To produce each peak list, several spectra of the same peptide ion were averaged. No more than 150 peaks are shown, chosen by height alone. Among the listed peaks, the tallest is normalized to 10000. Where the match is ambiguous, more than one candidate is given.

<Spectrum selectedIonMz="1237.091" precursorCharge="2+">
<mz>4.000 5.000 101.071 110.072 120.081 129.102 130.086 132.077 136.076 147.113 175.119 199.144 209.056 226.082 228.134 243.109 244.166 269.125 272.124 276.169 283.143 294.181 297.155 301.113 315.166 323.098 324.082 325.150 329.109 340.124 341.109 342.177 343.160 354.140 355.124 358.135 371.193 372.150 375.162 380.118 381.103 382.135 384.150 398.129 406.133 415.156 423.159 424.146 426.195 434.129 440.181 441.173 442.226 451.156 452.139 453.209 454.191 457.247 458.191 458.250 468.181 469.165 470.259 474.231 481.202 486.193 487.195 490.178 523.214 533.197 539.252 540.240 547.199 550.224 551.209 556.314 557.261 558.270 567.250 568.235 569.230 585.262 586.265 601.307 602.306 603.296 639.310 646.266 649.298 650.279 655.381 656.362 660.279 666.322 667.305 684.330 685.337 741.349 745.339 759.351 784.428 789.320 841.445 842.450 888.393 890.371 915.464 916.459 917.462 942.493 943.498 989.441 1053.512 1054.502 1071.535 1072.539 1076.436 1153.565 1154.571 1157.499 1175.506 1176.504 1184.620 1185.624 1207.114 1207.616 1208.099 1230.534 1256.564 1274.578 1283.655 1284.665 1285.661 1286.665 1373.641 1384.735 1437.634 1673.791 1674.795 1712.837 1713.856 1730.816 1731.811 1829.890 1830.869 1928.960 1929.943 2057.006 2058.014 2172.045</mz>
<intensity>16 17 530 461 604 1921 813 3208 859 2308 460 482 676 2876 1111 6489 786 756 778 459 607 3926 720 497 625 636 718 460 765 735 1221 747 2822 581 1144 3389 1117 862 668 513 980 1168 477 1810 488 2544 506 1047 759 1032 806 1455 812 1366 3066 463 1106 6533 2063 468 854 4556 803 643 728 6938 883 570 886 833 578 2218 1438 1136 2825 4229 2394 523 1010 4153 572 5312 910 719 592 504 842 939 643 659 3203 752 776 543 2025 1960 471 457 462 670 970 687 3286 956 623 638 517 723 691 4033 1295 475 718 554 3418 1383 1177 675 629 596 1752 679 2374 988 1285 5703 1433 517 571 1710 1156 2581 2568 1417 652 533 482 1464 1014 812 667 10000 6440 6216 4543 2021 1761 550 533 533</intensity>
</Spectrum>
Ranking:
* NQDGAVVGCTALC[+57.0215]IETGEVVYFK 99%
Modifications: carbamidomethylation on C13
Molecular formula: C107H169N27O36S2
Calculated monoisotopic mass: 2472.1665 Da
Share of listed intensity explained: 46%
Bond coverage: 17 of 22
Protein's organism: Escherichia coli
Residues the ladder does not order: N1-Q2, C9-C13
Explained peaks:
101.071 → imm Q
120.081 → imm F
129.102 → y1-H2O
130.086 → y1-NH3
136.076 → imm Y
147.113 → y1
199.144 → VV internal
226.082 → b2-NH3
228.134 → GAV internal
243.109 → b2
276.169 → y2-H2O
294.181 → y2
301.113 → QDG internal
340.124 → b3-H2O
341.109 → b3-NH3
343.160 → DGAV internal
358.135 → b3
372.150 → QDGA internal
398.129 → b4-NH3
415.156 → b4
457.247 → y3
458.250 → ALC[+57.0215]I internal
468.181 → b5-H2O
469.165 → b5-NH3
486.193 → b5
487.195 → b5+i
556.314 → y4
557.261 → a6
558.270 → a6+i
567.250 → b6-H2O
568.235 → b6-NH3
569.230 → b6-NH3+i
585.262 → b6
586.265 → b6+i
655.381 → y5
666.322 → b7-H2O
667.305 → b7-NH3
684.330 → b7
685.337 → b7+i
741.349 → b8
784.428 → y6
841.445 → y7
842.450 → y7+i
942.493 → y8
943.498 → y8+i
1071.535 → y9
1072.539 → y9+i
1184.620 → y10
1185.624 → y10+i

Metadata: The sample originates from Escherichia coli. The peptide ions were fragmented by HCD.